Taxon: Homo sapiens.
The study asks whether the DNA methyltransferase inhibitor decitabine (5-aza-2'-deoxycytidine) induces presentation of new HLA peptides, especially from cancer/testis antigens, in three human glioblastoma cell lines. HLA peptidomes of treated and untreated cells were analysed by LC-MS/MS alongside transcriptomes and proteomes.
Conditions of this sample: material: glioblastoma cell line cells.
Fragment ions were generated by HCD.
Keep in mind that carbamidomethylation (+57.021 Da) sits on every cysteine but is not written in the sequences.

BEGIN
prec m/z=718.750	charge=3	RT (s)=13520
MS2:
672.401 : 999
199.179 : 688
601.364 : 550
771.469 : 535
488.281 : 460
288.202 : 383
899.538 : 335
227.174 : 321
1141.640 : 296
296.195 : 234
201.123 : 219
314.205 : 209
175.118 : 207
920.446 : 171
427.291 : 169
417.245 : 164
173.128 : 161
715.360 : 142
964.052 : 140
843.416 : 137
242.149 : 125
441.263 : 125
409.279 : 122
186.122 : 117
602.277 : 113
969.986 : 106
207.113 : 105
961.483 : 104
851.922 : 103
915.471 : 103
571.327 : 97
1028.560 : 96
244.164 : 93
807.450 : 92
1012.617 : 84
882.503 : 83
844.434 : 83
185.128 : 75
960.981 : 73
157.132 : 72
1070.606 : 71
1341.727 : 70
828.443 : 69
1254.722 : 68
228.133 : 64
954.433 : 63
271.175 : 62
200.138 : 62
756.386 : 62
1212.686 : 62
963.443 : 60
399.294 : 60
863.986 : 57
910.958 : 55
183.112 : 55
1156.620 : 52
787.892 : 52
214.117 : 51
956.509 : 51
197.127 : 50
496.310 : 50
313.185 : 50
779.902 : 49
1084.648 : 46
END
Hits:
1) IISLLSGKEEAIQVAIAELR with an M+1 precursor [90%]
Modified residues: none; Chemical formula: C96H169N25O30; Calculated mass: 2152.2467 Da; Share of listed intensity explained: 78%; Backbone bonds with an ion: 16 of 19; Observed mass: 2153.228 Da (M+1 peak)
Fragment assignments:
  672.401 y(6)
  199.179 a(2)
  601.364 y(5)
  771.469 y(7)
  488.281 y(4)
  288.202 y(2)
  899.538 y(8)
  227.174 b(2)
  1141.640 b(11)
  296.195 b(3)-H2O
  201.123 int. IS
  314.205 b(3)
  175.118 y(1)
  427.291 b(4)
  417.245 y(3)
  173.128 int. IS-CO
  964.052 y(18)++
  242.149 int. IQ
  441.263 y(8)-H2O++
  409.279 b(4)-H2O
  186.122 int. GK
  571.327 b(11)++
  807.450 y(15)++
  1012.617 y(9)
  882.503 y(8)-NH3
  185.128 int. AI
  157.132 int. AI-CO
  1070.606 b(10)
  1341.727 y(12)
  1254.722 b(12)
  228.133 int. QV
  271.175 y(2)-NH3
  200.138 int. QV-CO
  1212.686 y(11)
  399.294 a(4)
  863.986 y(16)++
  183.112 int. IS-H2O
  313.185 int. AIQ